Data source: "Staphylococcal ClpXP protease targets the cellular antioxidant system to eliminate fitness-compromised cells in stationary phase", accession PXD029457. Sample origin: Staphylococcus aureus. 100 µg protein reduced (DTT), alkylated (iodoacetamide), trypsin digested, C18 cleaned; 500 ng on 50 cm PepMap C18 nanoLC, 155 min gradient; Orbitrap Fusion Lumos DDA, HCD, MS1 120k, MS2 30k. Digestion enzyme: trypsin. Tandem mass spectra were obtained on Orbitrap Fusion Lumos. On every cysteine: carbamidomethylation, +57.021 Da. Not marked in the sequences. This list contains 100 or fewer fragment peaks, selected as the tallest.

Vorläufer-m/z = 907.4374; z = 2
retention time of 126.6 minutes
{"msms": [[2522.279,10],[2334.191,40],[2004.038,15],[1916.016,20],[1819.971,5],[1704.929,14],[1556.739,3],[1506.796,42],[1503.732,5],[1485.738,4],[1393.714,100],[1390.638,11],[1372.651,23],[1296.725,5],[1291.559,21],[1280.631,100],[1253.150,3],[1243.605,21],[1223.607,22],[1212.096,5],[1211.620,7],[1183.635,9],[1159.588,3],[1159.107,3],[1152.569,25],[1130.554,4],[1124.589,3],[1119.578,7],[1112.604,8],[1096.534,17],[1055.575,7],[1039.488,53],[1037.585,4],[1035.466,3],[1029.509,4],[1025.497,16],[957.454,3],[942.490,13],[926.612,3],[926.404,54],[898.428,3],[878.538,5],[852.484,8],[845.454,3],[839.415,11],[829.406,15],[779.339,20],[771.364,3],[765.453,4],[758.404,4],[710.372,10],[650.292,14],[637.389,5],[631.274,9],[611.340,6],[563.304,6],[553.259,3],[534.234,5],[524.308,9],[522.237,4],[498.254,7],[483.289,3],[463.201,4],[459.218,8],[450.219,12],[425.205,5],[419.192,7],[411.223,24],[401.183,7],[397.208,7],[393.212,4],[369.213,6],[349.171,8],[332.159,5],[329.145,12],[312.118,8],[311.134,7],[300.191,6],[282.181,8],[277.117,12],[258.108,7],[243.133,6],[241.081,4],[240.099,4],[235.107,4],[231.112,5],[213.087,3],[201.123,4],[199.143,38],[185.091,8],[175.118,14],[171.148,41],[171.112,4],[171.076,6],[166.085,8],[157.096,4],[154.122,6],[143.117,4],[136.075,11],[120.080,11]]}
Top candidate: QEAIEFAWEFLTSDK
Probability: 99%
PTMs: none | Molecular formula: C84H120N18O27 | Matched intensity: 16% | Measured neutral mass: 1812.860 Da | Residues whose order the peaks leave open: Q1-E2, S13-K15
Marked peaks: 1372.651 y11+, 1243.605 y10+, 1096.534 y9+, 1025.497 y8+, 329.145 b3+, 450.219 y4+, 120.080 imm. F, 839.415 y7+, 710.372 y6+, 312.118 b3-NH3+, 349.171 y3+, 311.134 b3-H2O+, 258.108 b2+, 563.304 y5+, 425.205 b4-NH3+, 1485.738 y12+, 241.081 b2-NH3+, 240.099 b2-H2O+, 553.259 b5-H2O+, 771.364 b7-H2O+, 957.454 b8-H2O+, 898.428 precursor-H2O++